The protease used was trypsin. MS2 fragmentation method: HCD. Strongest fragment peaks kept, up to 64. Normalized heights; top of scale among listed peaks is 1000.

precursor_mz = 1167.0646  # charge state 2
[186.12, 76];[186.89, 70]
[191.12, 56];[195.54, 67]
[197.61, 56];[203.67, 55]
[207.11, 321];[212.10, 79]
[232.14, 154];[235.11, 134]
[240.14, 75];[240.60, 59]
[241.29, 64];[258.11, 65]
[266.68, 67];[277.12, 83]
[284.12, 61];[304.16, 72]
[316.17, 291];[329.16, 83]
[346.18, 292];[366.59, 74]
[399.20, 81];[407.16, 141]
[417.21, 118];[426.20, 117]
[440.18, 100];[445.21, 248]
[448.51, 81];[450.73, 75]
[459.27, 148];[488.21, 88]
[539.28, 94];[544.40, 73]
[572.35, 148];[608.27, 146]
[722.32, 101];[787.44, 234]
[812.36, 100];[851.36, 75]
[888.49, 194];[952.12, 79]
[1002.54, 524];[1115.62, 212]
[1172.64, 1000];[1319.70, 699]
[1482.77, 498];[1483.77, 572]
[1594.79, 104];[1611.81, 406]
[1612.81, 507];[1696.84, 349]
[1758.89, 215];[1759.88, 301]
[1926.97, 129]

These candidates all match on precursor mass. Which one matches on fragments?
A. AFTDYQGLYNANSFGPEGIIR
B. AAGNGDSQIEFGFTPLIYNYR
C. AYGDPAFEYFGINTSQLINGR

AYGDPAFEYFGINTSQLINGR, labeled C.

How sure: very high
Assignments:
ion	m/z
y2 +GR	232.14
y3 +N	346.18
y4 +I	459.27
y5 +L	572.35
y7 +SQ	787.44
y8 +T	888.49
y9 +N	1002.54
y10 +I	1115.62
y11 +G	1172.64
y12 +F	1319.70
y13 +Y	1482.77
y14 +E	1611.81
y15 +F	1758.89
y17 +PA	1926.97
b2 +AY	235.11
b4 +GD	407.16
b7 +PAF	722.32
b8 +E	851.36
y3-NH3	329.16
y14-NH3	1594.79
a2	207.11
internal FE	277.12
internal DPA	284.12
internal PAF	316.17
internal FEY	440.18
internal PAFE	445.21
internal PAFEY	608.27
y13 M+1	1483.77
y14 M+1	1612.81